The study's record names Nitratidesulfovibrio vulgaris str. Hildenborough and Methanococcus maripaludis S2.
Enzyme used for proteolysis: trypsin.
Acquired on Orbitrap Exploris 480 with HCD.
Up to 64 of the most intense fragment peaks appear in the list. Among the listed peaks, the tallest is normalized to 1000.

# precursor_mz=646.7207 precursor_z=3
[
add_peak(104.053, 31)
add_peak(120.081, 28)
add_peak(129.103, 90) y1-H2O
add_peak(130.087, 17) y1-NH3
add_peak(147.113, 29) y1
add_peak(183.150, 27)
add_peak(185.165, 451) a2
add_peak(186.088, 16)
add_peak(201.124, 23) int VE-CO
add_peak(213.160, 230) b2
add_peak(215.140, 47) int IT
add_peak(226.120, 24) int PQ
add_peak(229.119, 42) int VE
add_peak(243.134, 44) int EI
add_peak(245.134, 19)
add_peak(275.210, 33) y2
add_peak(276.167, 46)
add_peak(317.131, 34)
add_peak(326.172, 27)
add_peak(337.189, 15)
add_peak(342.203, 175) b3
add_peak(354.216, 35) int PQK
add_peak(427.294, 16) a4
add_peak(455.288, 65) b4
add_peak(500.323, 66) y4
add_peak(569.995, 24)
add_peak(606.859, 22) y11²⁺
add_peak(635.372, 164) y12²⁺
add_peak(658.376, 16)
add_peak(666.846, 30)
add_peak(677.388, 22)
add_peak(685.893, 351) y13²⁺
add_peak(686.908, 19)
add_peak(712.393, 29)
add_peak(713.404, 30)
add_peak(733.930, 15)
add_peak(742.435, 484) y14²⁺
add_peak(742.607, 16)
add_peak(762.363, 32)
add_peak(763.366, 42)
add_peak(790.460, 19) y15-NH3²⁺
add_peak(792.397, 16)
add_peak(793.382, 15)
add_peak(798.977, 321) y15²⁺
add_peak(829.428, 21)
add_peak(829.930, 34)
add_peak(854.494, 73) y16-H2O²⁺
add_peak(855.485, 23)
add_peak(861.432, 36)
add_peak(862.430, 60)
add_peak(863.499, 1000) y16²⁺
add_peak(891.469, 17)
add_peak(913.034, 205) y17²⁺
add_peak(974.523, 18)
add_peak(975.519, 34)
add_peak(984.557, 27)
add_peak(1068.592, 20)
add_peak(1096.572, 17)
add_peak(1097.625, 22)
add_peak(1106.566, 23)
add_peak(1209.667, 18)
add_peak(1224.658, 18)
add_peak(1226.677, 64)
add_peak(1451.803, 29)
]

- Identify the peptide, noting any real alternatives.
  IVEIITGVIRGESAPQKK (almost certain, 99%)

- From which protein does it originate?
  Methyl-coenzyme M reductase operon protein C (mcrC, Q6LWZ7, Methanococcus maripaludis), residues 168 to 185.

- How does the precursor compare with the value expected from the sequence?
  The computed m/z is 646.7176; the error is therefore +4.8 ppm.